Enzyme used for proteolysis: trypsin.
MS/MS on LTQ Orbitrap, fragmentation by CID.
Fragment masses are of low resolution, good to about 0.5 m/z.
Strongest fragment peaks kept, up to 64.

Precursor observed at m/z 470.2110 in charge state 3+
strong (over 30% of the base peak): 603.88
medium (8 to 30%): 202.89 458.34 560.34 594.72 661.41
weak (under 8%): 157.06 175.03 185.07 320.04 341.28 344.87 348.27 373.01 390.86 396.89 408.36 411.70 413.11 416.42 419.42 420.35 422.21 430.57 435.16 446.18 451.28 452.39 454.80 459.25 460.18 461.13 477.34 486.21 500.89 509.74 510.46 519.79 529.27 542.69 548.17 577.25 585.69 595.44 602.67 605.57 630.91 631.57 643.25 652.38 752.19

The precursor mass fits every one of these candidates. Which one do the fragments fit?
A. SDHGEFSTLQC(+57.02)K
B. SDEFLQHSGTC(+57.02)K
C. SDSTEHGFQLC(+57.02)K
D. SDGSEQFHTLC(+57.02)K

C, i.e. SDSTEHGFQLC(+57.02)K.

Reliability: 0.99
Assignments:
548.17 y4+
509.74 y8++
560.34 y9++
603.88 y10++
661.41 y11++
202.89 b2+
594.72 y10-H2O++
175.03 a2+